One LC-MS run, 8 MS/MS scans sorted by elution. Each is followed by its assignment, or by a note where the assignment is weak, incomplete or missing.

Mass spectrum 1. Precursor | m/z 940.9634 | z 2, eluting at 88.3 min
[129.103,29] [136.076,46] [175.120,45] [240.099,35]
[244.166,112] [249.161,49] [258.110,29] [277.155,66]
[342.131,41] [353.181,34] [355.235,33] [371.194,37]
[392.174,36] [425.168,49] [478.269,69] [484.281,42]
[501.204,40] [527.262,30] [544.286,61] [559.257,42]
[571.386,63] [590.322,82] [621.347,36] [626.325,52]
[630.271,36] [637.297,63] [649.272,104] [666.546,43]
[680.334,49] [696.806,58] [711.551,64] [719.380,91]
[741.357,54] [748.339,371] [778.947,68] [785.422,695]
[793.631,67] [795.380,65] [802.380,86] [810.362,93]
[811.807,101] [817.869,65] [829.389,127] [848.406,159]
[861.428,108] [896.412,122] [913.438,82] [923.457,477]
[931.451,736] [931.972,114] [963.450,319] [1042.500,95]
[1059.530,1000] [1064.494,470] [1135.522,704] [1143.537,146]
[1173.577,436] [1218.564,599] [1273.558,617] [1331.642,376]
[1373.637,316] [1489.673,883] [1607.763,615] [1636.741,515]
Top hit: LLQELM[Oxidation]ATDEESSLQR isolated at M+2 (confidence 0.95)
Chemical formula: C77H131N21O31S; Theoretical neutral mass: 1877.9041 Da; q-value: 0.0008; Neutral mass: 1879.912 Da (M+2 peak)
Marked peaks:
[129.103,29](?) [136.076,46](?) [175.120,45](y1) [240.099,35](?)
[244.166,112](?) [249.161,49](?) [258.110,29](?) [277.155,66](?)
[342.131,41](?) [353.181,34](internal LQE-H2O) [355.235,33](b3) [371.194,37](internal LQE)
[392.174,36](?) [425.168,49](?) [478.269,69](?) [484.281,42](b4)
[501.204,40](?) [527.262,30](?) [544.286,61](?) [559.257,42](y10-H2O++)
[571.386,63](?) [590.322,82](y5) [621.347,36](?) [626.325,52](?)
[630.271,36](?) [637.297,63](?) [649.272,104](?) [666.546,43](?)
[680.334,49](?) [696.806,58](?) [711.551,64](?) [719.380,91](y6)
[741.357,54](?) [748.339,371](?) [778.947,68](?) [785.422,695](?)
[793.631,67](?) [795.380,65](?) [802.380,86](?) [810.362,93](?)
[811.807,101](?) [817.869,65](y14-H2O++) [829.389,127](?) [848.406,159](y7)
[861.428,108](?) [896.412,122](?) [913.438,82](?) [923.457,477](?)
[931.451,736](prec-NH3++) [931.972,114](?) [963.450,319](y8) [1042.500,95](?)
[1059.530,1000](?) [1064.494,470](y9) [1135.522,704](y10) [1143.537,146](b10-NH3)
[1173.577,436](?) [1218.564,599](y11-CH4SO) [1273.558,617](?) [1331.642,376](y12-CH4SO)
[1373.637,316](?) [1489.673,883](?) [1607.763,615](?) [1636.741,515](?)
Probable second peptide in the scan: YLIGSGDNPTIVQEGC[Carbamidomethyl]R (2+), giving b2 277.16, y3 392.17, y5 649.27, y6 748.34, y7 861.43, y9 1059.53, y10 1173.58, y14 1489.67

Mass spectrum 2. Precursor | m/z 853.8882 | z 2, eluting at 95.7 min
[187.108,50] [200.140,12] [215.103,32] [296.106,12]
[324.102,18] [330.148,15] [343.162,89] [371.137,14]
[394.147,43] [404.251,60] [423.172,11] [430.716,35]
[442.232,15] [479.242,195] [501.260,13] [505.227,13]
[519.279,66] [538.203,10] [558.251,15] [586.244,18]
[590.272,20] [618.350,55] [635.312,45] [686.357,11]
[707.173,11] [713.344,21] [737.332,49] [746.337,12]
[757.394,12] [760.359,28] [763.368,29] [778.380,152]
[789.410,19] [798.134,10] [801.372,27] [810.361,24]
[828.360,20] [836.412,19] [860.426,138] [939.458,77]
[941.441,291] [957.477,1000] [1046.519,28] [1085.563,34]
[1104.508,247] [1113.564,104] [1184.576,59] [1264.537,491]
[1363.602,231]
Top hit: DVQVC[Carbamidomethyl]YYC[Carbamidomethyl]VDGSLK isolated at M+1 (confidence 0.99)
Chemical formula: C73H112N18O25S2; Theoretical neutral mass: 1704.7487 Da; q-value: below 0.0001; Neutral mass: 1705.762 Da (M+1 peak)
Marked peaks:
[187.108,50](a2) [200.140,12](?) [215.103,32](b2) [296.106,12](internal C[Carbamidomethyl]Y-CO)
[324.102,18](internal C[Carbamidomethyl]Y) [330.148,15](?) [343.162,89](b3) [371.137,14](?)
[394.147,43](?) [404.251,60](y4) [423.172,11](internal VC[Carbamidomethyl]Y) [430.716,35](?)
[442.232,15](b4) [479.242,195](?) [501.260,13](?) [505.227,13](?)
[519.279,66](y5) [538.203,10](?) [558.251,15](?) [586.244,18](?)
[590.272,20](?) [618.350,55](y6) [635.312,45](?) [686.357,11](?)
[707.173,11](?) [713.344,21](?) [737.332,49](y12-H2O++) [746.337,12](y12++)
[757.394,12](?) [760.359,28](?) [763.368,29](?) [778.380,152](y7)
[789.410,19](?) [798.134,10](?) [801.372,27](?) [810.361,24](?)
[828.360,20](?) [836.412,19](?) [860.426,138](?) [939.458,77](?)
[941.441,291](y8) [957.477,1000](?) [1046.519,28](?) [1085.563,34](?)
[1104.508,247](y9) [1113.564,104](?) [1184.576,59](?) [1264.537,491](y10)
[1363.602,231](y11)

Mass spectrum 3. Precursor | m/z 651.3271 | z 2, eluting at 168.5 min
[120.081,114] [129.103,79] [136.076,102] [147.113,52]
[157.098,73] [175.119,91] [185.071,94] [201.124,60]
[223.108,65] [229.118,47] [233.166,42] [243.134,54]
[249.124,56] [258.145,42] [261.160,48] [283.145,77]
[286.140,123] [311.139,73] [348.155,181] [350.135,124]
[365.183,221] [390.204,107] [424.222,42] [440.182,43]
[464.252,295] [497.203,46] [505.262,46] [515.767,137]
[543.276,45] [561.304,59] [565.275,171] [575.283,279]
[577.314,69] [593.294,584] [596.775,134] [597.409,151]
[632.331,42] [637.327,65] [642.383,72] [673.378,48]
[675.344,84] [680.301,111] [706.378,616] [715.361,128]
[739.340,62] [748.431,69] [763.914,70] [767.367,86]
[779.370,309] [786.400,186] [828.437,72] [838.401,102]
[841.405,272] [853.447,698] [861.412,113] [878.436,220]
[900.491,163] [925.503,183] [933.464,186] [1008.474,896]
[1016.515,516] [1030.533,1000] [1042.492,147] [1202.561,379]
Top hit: VGEYFIEVW[Dioxidation]K (confidence 0.90)
Chemical formula: C63H88N12O18; Theoretical neutral mass: 1300.6340 Da; Precursor error: +4.4 ppm; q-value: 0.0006; Neutral mass: 1300.640 Da
Marked peaks:
[120.081,114](imm(F)) [129.103,79](a2) [136.076,102](imm(Y)) [147.113,52](y1)
[157.098,73](b2) [175.119,91](?) [185.071,94](?) [201.124,60](internal EV-CO)
[223.108,65](?) [229.118,47](internal EV) [233.166,42](internal FI-CO) [243.134,54](internal IE)
[249.124,56](?) [258.145,42](a3) [261.160,48](internal FI) [283.145,77](internal YF-CO)
[286.140,123](b3) [311.139,73](internal YF) [348.155,181](y2-NH3) [350.135,124](internal GEY)
[365.183,221](y2) [390.204,107](internal FIE) [424.222,42](internal YFI) [440.182,43](internal EYF)
[464.252,295](y3) [497.203,46](internal GEYF) [505.262,46](?) [515.767,137](?)
[543.276,45](?) [561.304,59](?) [565.275,171](?) [575.283,279](y4-H2O)
[577.314,69](?) [593.294,584](y4) [596.775,134](?) [597.409,151](?)
[632.331,42](?) [637.327,65](?) [642.383,72](?) [673.378,48](?)
[675.344,84](?) [680.301,111](?) [706.378,616](y5) [715.361,128](?)
[739.340,62](?) [748.431,69](?) [763.914,70](?) [767.367,86](?)
[779.370,309](?) [786.400,186](?) [828.437,72](?) [838.401,102](b7)
[841.405,272](?) [853.447,698](y6) [861.412,113](?) [878.436,220](?)
[900.491,163](?) [925.503,183](?) [933.464,186](?) [1008.474,896](?)
[1016.515,516](y7) [1030.533,1000](?) [1042.492,147](?) [1202.561,379](?)

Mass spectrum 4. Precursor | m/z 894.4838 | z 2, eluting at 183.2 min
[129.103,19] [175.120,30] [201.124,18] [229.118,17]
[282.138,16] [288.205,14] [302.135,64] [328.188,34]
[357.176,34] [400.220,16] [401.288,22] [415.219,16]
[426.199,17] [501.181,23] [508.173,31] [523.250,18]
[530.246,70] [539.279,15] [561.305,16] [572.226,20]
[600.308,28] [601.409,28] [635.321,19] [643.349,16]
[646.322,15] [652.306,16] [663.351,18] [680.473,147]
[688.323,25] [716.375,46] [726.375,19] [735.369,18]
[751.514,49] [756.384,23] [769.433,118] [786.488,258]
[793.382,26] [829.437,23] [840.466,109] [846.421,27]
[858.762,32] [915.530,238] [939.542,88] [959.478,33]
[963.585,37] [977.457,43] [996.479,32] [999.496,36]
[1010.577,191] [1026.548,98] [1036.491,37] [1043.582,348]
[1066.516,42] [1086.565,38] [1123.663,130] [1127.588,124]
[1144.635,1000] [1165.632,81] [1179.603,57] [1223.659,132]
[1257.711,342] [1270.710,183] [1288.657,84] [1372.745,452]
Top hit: SDVLDITQEGQSIIIR isolated at M+1 (confidence 0.99)
Chemical formula: C76H131N21O28; Theoretical neutral mass: 1785.9472 Da; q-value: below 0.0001; Neutral mass: 1786.953 Da (M+1 peak)
Marked peaks:
[129.103,19](?) [175.120,30](y1) [201.124,18](internal SI) [229.118,17](internal LD)
[282.138,16](?) [288.205,14](y2) [302.135,64](b3) [328.188,34](internal DVL)
[357.176,34](?) [400.220,16](?) [401.288,22](y3) [415.219,16](b4)
[426.199,17](?) [501.181,23](?) [508.173,31](?) [523.250,18](?)
[530.246,70](b5) [539.279,15](?) [561.305,16](?) [572.226,20](?)
[600.308,28](?) [601.409,28](y5) [635.321,19](?) [643.349,16](?)
[646.322,15](?) [652.306,16](?) [663.351,18](?) [680.473,147](?)
[688.323,25](?) [716.375,46](?) [726.375,19](b7-H2O) [735.369,18](?)
[751.514,49](?) [756.384,23](?) [769.433,118](?) [786.488,258](y7)
[793.382,26](?) [829.437,23](?) [840.466,109](?) [846.421,27](?)
[858.762,32](?) [915.530,238](y8) [939.542,88](?) [959.478,33](?)
[963.585,37](?) [977.457,43](?) [996.479,32](?) [999.496,36](?)
[1010.577,191](?) [1026.548,98](y9-NH3) [1036.491,37](?) [1043.582,348](y9)
[1066.516,42](?) [1086.565,38](?) [1123.663,130](?) [1127.588,124](?)
[1144.635,1000](y10) [1165.632,81](?) [1179.603,57](?) [1223.659,132](?)
[1257.711,342](y11) [1270.710,183](?) [1288.657,84](?) [1372.745,452](y12)

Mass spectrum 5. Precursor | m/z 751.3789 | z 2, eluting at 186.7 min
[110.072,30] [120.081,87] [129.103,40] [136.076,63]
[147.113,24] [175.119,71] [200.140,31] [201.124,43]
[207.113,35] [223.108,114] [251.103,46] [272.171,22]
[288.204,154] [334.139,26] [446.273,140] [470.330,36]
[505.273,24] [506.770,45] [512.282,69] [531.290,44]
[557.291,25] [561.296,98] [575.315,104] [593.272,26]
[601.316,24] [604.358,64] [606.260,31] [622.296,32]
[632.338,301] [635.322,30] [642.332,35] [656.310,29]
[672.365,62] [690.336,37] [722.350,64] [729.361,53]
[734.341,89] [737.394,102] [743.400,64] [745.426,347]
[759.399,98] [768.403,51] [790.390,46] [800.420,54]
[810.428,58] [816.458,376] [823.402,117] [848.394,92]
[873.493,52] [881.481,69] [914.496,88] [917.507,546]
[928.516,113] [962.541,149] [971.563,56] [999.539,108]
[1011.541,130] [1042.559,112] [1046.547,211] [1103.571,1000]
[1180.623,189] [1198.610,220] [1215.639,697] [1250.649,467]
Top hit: SYFGETALADALSR isolated at M+1 (confidence 0.99)
Chemical formula: C66H101N17O23; Theoretical neutral mass: 1499.7256 Da; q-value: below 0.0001; Neutral mass: 1500.743 Da (M+1 peak)
Marked peaks:
[110.072,30](?) [120.081,87](imm(F)) [129.103,40](?) [136.076,63](imm(Y))
[147.113,24](?) [175.119,71](y1) [200.140,31](?) [201.124,43](internal LS)
[207.113,35](?) [223.108,114](a2) [251.103,46](b2) [272.171,22](?)
[288.204,154](?) [334.139,26](internal FGE) [446.273,140](y4) [470.330,36](?)
[505.273,24](?) [506.770,45](?) [512.282,69](?) [531.290,44](?)
[557.291,25](?) [561.296,98](y5) [575.315,104](?) [593.272,26](?)
[601.316,24](?) [604.358,64](?) [606.260,31](?) [622.296,32](?)
[632.338,301](y6) [635.322,30](?) [642.332,35](?) [656.310,29](?)
[672.365,62](?) [690.336,37](?) [722.350,64](?) [729.361,53](?)
[734.341,89](?) [737.394,102](?) [743.400,64](?) [745.426,347](y7)
[759.399,98](?) [768.403,51](?) [790.390,46](?) [800.420,54](?)
[810.428,58](?) [816.458,376](y8) [823.402,117](?) [848.394,92](?)
[873.493,52](?) [881.481,69](?) [914.496,88](?) [917.507,546](y9)
[928.516,113](?) [962.541,149](?) [971.563,56](?) [999.539,108](?)
[1011.541,130](?) [1042.559,112](?) [1046.547,211](y10) [1103.571,1000](y11)
[1180.623,189](?) [1198.610,220](?) [1215.639,697](?) [1250.649,467](y12)

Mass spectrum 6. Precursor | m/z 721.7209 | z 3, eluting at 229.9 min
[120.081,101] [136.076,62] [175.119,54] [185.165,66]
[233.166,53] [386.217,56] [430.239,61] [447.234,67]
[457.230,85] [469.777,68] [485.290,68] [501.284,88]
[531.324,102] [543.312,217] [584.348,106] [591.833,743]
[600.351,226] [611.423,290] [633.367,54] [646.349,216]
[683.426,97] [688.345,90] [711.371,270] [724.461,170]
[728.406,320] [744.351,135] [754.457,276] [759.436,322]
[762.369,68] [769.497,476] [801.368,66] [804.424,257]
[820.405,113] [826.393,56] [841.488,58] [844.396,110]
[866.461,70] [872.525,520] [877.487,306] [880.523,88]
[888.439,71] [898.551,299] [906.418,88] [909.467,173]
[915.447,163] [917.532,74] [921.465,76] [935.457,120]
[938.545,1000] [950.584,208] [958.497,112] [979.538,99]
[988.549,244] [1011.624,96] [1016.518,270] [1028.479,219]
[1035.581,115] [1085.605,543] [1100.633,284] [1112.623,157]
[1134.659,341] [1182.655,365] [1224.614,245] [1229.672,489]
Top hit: KDPELQWMPVPLQGITPGR isolated at M+1 (confidence 0.99)
Chemical formula: C98H156N26O27S; Theoretical neutral mass: 2161.1354 Da; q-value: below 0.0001; Neutral mass: 2162.141 Da (M+1 peak)
Marked peaks:
[120.081,101](?) [136.076,62](?) [175.119,54](y1) [185.165,66](?)
[233.166,53](?) [386.217,56](?) [430.239,61](y4) [447.234,67](?)
[457.230,85](?) [469.777,68](y9++) [485.290,68](?) [501.284,88](?)
[531.324,102](?) [543.312,217](?) [584.348,106](?) [591.833,743](?)
[600.351,226](y6) [611.423,290](?) [633.367,54](y12++) [646.349,216](?)
[683.426,97](?) [688.345,90](?) [711.371,270](b6) [724.461,170](?)
[728.406,320](y7) [744.351,135](?) [754.457,276](?) [759.436,322](?)
[762.369,68](?) [769.497,476](?) [801.368,66](?) [804.424,257](?)
[820.405,113](?) [826.393,56](?) [841.488,58](y8) [844.396,110](?)
[866.461,70](?) [872.525,520](?) [877.487,306](?) [880.523,88](?)
[888.439,71](?) [898.551,299](?) [906.418,88](?) [909.467,173](?)
[915.447,163](?) [917.532,74](?) [921.465,76](?) [935.457,120](?)
[938.545,1000](y9) [950.584,208](?) [958.497,112](?) [979.538,99](?)
[988.549,244](?) [1011.624,96](?) [1016.518,270](?) [1028.479,219](b8)
[1035.581,115](?) [1085.605,543](?) [1100.633,284](?) [1112.623,157](?)
[1134.659,341](y11) [1182.655,365](?) [1224.614,245](b10) [1229.672,489](?)

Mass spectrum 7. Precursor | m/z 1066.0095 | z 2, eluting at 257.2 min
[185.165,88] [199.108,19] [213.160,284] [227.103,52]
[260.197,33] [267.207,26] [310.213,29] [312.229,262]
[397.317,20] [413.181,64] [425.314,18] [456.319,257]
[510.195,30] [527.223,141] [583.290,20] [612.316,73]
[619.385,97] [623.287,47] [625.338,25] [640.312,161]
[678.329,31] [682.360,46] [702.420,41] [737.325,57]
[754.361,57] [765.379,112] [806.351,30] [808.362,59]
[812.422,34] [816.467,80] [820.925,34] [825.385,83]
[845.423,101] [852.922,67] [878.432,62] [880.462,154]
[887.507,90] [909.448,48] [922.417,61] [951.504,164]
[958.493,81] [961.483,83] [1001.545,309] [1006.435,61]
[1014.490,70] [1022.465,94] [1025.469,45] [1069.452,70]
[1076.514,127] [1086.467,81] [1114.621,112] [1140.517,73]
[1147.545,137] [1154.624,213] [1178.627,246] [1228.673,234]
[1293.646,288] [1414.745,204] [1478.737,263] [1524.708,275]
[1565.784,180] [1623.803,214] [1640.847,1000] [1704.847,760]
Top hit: unidentified
Neutral mass: 2130.004 Da

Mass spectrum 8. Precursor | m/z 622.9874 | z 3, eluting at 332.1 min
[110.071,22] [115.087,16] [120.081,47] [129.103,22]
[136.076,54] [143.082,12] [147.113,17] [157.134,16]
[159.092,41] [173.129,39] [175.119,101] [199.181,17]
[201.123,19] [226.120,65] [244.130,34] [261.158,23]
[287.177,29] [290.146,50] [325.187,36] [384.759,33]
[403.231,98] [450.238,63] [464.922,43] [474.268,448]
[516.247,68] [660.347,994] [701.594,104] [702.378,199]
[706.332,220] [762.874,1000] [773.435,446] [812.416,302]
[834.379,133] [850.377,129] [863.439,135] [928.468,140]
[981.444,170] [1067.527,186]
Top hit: AATVIAADDMLLWALDR plus a sodium ion in place of a proton (+21.982 Da), site not determined (confidence 0.90)
Neutral mass: 1865.940 Da
Marked peaks:
[110.071,22](?) [115.087,16](a2) [120.081,47](?) [129.103,22](?)
[136.076,54](?) [143.082,12](b2) [147.113,17](?) [157.134,16](?)
[159.092,41](imm(W)) [173.129,39](internal TV-CO) [175.119,101](y1) [199.181,17](?)
[201.123,19](internal TV) [226.120,65](b3-H2O) [244.130,34](b3) [261.158,23](?)
[287.177,29](?) [290.146,50](y2) [325.187,36](b4-H2O) [384.759,33](?)
[403.231,98](y3) [450.238,63](?) [464.922,43](?) [474.268,448](y4)
[516.247,68](?) [660.347,994](y5) [701.594,104](?) [702.378,199](?)
[706.332,220](y12++) [762.874,1000](y13++) [773.435,446](y6) [812.416,302](y14++)
[834.379,133](?) [850.377,129](?) [863.439,135](?) [928.468,140](?)
[981.444,170](b10) [1067.527,186](?)

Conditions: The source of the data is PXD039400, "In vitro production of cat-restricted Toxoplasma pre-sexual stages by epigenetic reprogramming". Species listed for the study: Homo sapiens and Toxoplasma gondii RH. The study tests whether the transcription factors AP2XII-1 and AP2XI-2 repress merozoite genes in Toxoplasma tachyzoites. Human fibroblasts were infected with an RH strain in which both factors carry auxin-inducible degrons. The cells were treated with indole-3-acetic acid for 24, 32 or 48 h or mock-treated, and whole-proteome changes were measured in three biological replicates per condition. Conditions of this sample: strain: RH AP2XII-1 mAID / AP2XI-2 mAID; material: infected human foreskin fibroblast cells; genotype: AP2XII-1 and AP2XI-2 conditional double knockdown (auxin-inducible degron); treatment: indole-3-acetic acid (AP2 depletion); time: 48 h; medium: DMEM with 10% fetal bovine serum. The digestion used trypsin. Instrument used: Q Exactive HF.